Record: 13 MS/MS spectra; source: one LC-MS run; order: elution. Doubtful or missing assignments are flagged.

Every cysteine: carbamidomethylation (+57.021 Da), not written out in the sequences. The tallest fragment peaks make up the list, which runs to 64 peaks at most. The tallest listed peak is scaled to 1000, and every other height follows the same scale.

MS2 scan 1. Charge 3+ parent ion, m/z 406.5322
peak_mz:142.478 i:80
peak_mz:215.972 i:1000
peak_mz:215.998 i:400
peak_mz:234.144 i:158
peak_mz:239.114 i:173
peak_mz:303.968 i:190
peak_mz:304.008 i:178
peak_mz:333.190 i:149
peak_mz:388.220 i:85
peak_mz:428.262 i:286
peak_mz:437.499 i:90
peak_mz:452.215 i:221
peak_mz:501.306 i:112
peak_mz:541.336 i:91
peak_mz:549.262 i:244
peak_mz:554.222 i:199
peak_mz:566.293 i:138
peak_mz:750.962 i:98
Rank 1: THEDAVLAM(+15.99)SK
Conf.: 90%
PTMs: oxidation on M9
Calculated mass: 1216.5758 Da
Protein's organism: Danio rerio
Neutral mass: 1216.575 Da
What each peak is: y2 at 234.144, y4 at 452.215, b2 at 239.114, b5 at 554.222, y4-64 at 388.220, y5-64 at 501.306

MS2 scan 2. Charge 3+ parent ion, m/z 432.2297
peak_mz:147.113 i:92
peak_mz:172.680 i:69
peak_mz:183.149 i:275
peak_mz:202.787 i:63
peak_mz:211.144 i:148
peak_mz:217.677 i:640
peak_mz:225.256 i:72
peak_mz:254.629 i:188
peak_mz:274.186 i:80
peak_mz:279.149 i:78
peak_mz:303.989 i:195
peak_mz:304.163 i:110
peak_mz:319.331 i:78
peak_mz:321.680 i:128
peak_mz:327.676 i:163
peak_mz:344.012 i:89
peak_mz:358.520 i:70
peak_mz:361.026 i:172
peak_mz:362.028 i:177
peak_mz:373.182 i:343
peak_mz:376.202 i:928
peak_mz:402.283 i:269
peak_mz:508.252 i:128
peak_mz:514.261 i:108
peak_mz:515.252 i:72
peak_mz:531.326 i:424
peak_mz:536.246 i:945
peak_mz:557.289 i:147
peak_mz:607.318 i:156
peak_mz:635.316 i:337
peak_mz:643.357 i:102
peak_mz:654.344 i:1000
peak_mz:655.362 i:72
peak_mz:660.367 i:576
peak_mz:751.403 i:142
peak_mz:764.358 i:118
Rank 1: TRDYVEEVRK
Conf.: 99%
PTMs: none
Calculated mass: 1293.6677 Da
Protein's organism: Danio rerio
Neutral mass: 1293.667 Da
What each peak is: y1 at 147.113, y3 at 402.283, y4 at 531.326, y5 at 660.367, b3 at 373.182, b4 at 536.246, b5 at 635.316, b6 at 764.358, y5-18^2 at 321.680, a4 at 508.252, a5 at 607.318, int. EEVR at 514.261

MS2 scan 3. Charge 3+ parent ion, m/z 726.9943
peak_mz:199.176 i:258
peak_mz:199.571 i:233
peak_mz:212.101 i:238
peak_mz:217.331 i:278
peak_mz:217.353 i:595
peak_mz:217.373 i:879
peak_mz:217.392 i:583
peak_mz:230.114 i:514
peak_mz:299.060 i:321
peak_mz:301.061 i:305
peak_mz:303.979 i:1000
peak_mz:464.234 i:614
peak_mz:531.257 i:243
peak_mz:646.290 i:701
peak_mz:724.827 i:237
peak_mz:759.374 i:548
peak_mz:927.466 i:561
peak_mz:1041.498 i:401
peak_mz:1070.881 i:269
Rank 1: TQTSSQM(+15.99)EGATGGPALDNQNR
Conf.: 90%
PTMs: oxidation on M7
Calculated mass: 2177.9607 Da
Protein's organism: Danio rerio
Neutral mass: 2177.961 Da
What each peak is: y4 at 531.257, y5 at 646.290, y6 at 759.374, y8 at 927.466, y8^2 at 464.234, y10 at 1041.498, b2 at 230.114, b2-18 at 212.101

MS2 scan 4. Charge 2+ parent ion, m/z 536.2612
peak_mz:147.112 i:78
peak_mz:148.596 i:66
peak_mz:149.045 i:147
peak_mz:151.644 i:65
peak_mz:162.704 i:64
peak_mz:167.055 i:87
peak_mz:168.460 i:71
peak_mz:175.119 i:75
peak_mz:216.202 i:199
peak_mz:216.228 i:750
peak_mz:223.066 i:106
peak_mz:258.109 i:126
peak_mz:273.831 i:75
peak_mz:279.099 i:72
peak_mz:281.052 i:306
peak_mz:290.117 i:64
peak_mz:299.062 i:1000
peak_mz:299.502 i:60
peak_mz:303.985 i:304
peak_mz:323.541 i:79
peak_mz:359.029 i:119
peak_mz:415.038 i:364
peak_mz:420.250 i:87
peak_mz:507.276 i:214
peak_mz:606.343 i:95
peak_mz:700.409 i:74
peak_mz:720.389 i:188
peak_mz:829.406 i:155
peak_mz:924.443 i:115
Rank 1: FGM(+15.99)NVSSVSK
Conf.: 90%
PTMs: oxidation on M3
Calculated mass: 1070.5066 Da
Protein's organism: Danio rerio
Neutral mass: 1070.508 Da
What each peak is: y1 at 147.112, y5 at 507.276, y6 at 606.343, y7 at 720.389, y9 at 924.443

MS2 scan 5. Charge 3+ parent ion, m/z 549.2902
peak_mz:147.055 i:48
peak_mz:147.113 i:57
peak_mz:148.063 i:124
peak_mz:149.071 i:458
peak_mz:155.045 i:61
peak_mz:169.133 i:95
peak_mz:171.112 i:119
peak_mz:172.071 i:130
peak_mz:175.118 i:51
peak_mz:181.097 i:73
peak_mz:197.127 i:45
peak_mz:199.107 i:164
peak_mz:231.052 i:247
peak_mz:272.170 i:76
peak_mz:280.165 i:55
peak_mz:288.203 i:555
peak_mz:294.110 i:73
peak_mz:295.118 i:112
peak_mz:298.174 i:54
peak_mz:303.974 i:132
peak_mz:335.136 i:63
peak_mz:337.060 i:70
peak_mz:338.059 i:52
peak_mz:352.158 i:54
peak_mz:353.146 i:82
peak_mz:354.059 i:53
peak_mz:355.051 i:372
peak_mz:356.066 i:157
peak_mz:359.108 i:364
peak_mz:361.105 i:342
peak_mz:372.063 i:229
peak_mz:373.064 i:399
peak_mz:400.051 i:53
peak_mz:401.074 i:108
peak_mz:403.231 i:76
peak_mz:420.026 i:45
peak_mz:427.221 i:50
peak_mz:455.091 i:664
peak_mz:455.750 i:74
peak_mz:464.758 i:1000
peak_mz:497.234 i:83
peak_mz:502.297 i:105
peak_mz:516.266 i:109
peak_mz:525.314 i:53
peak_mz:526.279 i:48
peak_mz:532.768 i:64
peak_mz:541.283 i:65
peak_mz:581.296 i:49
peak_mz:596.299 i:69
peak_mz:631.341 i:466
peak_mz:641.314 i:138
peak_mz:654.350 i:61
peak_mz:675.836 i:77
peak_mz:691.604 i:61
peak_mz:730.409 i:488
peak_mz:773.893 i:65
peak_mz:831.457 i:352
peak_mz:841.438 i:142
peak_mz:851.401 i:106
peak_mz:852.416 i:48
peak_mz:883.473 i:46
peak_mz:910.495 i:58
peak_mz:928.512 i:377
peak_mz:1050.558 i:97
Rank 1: VPVGDQPADIEHQIK
Conf.: 90%
PTMs: none
Calculated mass: 1644.8471 Da
Protein's organism: Danio rerio
Neutral mass: 1644.849 Da
What each peak is: y1 at 147.113, y4 at 525.314, y5 at 654.350, y9 at 1050.558, y12^2 at 675.836, y14^2 at 773.893, y14^3 at 516.266, b2 at 197.127, b6 at 596.299, y10-17^2 at 581.296, a2 at 169.133

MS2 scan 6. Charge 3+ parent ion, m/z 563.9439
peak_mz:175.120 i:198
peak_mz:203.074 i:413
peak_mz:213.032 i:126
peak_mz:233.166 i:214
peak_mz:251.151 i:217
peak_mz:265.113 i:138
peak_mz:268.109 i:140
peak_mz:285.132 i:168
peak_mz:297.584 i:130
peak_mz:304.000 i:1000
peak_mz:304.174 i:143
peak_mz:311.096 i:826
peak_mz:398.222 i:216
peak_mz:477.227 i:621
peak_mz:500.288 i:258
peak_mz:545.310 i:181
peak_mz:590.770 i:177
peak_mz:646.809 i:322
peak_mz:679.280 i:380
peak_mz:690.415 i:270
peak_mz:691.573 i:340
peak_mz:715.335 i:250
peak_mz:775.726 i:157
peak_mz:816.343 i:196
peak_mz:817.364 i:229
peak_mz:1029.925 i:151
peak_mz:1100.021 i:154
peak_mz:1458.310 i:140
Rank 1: IFHLSYLHNCETR
Conf.: 90%
PTMs: only the fixed ones
Calculated mass: 1688.8093 Da
Protein's organism: Danio rerio
Neutral mass: 1688.810 Da
What each peak is: y1 at 175.120, y5 at 679.280, y6 at 816.343, y10^2 at 646.809, y11^2 at 715.335, y11^3 at 477.227, b3 at 398.222, a2 at 233.166

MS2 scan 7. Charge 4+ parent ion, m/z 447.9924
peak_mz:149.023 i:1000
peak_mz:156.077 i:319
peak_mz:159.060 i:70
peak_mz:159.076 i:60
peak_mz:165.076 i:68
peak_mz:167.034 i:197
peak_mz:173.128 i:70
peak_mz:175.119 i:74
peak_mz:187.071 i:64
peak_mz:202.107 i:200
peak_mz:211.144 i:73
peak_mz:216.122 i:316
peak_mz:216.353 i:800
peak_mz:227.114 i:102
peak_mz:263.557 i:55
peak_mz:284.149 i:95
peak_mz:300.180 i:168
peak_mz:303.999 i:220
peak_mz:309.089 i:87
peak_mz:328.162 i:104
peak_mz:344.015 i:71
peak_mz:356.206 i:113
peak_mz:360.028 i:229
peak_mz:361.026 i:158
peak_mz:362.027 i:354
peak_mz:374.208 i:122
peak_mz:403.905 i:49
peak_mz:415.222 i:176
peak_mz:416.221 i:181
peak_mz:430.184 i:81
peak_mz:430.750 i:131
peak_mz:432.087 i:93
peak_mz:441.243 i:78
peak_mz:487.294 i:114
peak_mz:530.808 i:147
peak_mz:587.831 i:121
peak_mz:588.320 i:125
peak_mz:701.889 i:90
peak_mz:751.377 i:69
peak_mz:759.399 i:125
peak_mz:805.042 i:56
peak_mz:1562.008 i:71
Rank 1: LSADDLNSLIAHAHRR
Conf.: 90%
PTMs: none
Calculated mass: 1787.9391 Da
Protein's organism: Danio rerio
Neutral mass: 1787.940 Da
What each peak is: y1 at 175.119, y6^2 at 374.208, y7^2 at 430.750, y8^2 at 487.294, y9^2 at 530.808, y10^2 at 587.831, y12^2 at 701.889, y13^2 at 759.399, a2 at 173.128

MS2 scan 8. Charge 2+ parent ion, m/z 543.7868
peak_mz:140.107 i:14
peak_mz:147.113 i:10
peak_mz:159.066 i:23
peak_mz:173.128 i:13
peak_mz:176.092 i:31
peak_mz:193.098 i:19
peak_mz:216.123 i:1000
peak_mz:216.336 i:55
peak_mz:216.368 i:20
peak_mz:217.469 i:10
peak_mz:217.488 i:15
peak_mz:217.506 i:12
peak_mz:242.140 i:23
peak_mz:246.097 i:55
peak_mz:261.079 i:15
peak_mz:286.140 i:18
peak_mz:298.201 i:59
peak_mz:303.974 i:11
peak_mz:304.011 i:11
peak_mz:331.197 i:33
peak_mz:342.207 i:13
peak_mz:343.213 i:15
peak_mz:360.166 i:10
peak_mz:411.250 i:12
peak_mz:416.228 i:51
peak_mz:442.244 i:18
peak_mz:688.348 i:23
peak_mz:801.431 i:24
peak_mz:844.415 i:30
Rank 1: DGLLELDPSK
Conf.: 90%
PTMs: none
Calculated mass: 1085.5605 Da
Protein's organism: Danio rerio
Neutral mass: 1085.559 Da
What each peak is: y1 at 147.113, y3 at 331.197, y6 at 688.348, y7 at 801.431, b3 at 286.140

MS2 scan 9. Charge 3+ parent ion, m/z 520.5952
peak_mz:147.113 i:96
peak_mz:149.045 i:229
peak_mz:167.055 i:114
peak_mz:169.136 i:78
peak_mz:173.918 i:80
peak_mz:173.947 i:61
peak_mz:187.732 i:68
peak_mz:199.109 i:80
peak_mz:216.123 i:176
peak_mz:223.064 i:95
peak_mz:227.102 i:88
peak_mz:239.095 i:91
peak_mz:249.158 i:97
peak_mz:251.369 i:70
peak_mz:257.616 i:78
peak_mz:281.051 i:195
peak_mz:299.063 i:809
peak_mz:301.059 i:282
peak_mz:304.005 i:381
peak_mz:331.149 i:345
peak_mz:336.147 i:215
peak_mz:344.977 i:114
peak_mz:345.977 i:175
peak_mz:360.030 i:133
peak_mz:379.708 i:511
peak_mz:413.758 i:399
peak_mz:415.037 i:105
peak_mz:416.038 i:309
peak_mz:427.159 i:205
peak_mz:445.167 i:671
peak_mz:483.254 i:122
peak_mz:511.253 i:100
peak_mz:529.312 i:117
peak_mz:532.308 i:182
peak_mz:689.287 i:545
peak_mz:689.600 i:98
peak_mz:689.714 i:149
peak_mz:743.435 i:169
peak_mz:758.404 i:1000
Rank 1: HFCPFLPENGITK
Conf.: 90%
PTMs: only the fixed ones
Calculated mass: 1558.7602 Da
Protein's organism: Danio rerio
Neutral mass: 1558.764 Da
What each peak is: y1 at 147.113, y5 at 532.308, y7 at 758.404, y7^2 at 379.708, b3 at 445.167, b5 at 689.287, b3-18 at 427.159, b5-18^2 at 336.147, int. PENGI at 511.253

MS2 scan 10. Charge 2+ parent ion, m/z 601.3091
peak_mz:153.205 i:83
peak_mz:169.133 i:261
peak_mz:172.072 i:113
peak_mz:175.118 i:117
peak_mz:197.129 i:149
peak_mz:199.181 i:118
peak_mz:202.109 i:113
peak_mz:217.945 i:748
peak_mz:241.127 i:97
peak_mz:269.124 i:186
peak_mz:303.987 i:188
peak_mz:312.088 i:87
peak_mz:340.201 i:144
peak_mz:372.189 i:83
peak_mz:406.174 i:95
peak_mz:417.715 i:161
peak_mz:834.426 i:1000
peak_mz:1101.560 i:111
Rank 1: GNPVPTFQWR
Conf.: 90%
PTMs: none
Calculated mass: 1200.6040 Da
Protein's organism: Danio rerio
Neutral mass: 1200.604 Da
What each peak is: y1 at 175.118, y6 at 834.426, y6^2 at 417.715, b2 at 172.072, b3 at 269.124, a3 at 241.127, int. PV-28 at 169.133, int. PV at 197.129

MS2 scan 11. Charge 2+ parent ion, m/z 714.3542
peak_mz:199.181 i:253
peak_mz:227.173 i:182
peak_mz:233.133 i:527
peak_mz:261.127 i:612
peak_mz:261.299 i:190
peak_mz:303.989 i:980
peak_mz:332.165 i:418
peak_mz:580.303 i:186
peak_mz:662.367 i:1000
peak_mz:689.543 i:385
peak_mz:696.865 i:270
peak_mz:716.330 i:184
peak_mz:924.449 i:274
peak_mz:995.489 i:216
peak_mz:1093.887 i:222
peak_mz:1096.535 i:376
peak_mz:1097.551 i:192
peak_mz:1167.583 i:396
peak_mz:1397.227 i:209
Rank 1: M(+15.99)LATAFDPYLGGR
Conf.: 90%
PTMs: oxidation on M1
Calculated mass: 1426.6915 Da
Protein's organism: Danio rerio
Neutral mass: 1426.694 Da
What each peak is: y6 at 662.367, y8 at 924.449, y9 at 995.489, y10 at 1096.535, y11 at 1167.583, b2 at 261.127, b3 at 332.165, a2 at 233.133

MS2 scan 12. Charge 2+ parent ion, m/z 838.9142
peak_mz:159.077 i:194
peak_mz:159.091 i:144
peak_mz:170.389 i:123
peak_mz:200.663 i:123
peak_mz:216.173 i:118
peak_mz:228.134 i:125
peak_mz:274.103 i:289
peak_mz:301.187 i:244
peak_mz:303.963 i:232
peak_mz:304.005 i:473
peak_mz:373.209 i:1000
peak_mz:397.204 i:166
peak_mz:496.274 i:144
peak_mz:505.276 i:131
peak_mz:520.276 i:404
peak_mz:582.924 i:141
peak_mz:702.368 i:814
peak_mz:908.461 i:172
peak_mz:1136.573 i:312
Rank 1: SADPGLEVM(+15.99)QLFPEK
Conf.: 90%
PTMs: oxidation on M9
Calculated mass: 1675.8127 Da
Protein's organism: Danio rerio
Neutral mass: 1675.814 Da
What each peak is: y3 at 373.209, y4 at 520.276, y7 at 908.461, y9 at 1136.573, y12^2 at 702.368, b2 at 159.077, b3 at 274.103, int. PGLEV at 496.274

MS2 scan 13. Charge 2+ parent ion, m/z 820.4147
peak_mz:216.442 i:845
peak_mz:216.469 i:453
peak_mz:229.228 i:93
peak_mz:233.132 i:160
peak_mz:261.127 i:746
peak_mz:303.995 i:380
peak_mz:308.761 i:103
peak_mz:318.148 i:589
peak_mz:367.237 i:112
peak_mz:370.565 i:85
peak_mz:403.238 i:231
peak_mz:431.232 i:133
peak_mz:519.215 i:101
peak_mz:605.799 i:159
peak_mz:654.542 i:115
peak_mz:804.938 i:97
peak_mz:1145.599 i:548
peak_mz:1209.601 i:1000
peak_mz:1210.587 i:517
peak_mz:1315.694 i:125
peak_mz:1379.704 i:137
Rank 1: M(+15.99)LGLPSAFDVM(+15.99)LTGR
Conf.: 60%
Lower-ranked matches: something unlisted [40%]
Neutral mass: 1638.815 Da
What each peak is: y11 at 1209.601, y13 at 1379.704, b2 at 261.127, b3 at 318.148, b4 at 431.232, y11-64 at 1145.599, y13-64 at 1315.694, b4-64 at 367.237, a2 at 233.132, a4 at 403.238

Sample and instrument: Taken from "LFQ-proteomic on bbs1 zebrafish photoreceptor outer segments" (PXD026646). The sample under study is from Danio rerio. Study of the role of Bbs1/BBSome in zebrafish photoreceptor outer segment protein composition. Outer segments were mechanically isolated and sucrose-gradient enriched from adult (5 month) zygotic bbs1 mutants and wild-type sibling controls (4 pooled samples each) and analysed by label-free quantitative proteomics. Recorded for this sample: material: photoreceptor outer segments (retina); genotype: wild type sibling; time: adult, 5 months; extract: sucrose gradient enriched outer segments. The protease used was trypsin. Instrument: Q Exactive HF, HCD.